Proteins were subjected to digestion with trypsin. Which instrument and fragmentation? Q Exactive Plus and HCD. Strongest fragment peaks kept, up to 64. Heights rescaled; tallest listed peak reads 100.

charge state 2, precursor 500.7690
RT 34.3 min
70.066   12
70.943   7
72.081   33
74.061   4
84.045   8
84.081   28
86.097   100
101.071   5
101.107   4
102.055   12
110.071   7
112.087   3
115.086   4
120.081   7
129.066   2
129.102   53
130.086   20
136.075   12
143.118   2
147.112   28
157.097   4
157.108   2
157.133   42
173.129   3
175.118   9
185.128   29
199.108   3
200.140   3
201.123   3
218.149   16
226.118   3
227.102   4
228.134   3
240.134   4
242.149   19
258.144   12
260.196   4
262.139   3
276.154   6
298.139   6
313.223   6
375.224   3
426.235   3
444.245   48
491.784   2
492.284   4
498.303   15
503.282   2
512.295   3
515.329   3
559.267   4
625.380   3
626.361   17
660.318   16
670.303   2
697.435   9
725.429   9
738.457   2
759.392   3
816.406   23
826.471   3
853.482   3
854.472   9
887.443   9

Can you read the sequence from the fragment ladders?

Precursor m/z 500.7690 at 2+ works out to 999.523 Da neutral mass.

The y ions, taken from the C-terminus, build up from water plus a proton (19.018):
y1 147.112: +128.094 = K
y2 218.149: +71.037 = A
y4 444.245: +226.096 = tentatively E + P, order unknown
y5 559.267: +115.022 = D
y6 660.318: +101.051 = T
y7 759.392: +99.074 = V
y8 816.406: +57.014 = G
y9 887.443: +71.037 = A
From the last y ion up to MH+: 113.09 = L/I

The b ions, taken from the N-terminus, build up from a proton (1.007):
b2 185.128: +184.121 = tentatively A + L/I, order unknown
b3 242.149: +57.021 = G

From these steps alone: LAGVTD(226.096 Da)AK. Each L may be isoleucine.

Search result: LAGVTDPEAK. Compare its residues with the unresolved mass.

PE weighs 226.095, for the gap of 226.096.
The whole peptide comes to 999.524 Da, against 999.523 measured.

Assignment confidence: almost certain
Fragment annotation: 86.10 [immonium L/I], 129.10 [y1-H2O], 444.25 [y4], 157.13 [a2], 72.08 [immonium V], 185.13 [b2], 147.11 [y1], 84.08 [immonium K-NH3], 816.41 [y8], 130.09 [y1-NH3], 242.15 [b3], 660.32 [y6], 218.15 [y2], 258.14 [internal-GVT], 102.06 [immonium E], 70.07 [immonium P], 887.44 [y9], 84.05 [immonium E-H2O], 298.14 [internal-PEA], 101.07 [internal-AG-CO], 74.06 [immonium T], 227.10 [internal-PE], 157.10 [internal-GV], 240.13 [internal-GVT-H2O], 101.11 [immonium K], 559.27 [y5], 200.14 [y2-H2O], 228.13 [internal-AGV], 759.39 [y7], 201.12 [y2-NH3], 426.24 [y4-H2O], 199.11 [internal-PE-CO], 129.07 [internal-AG]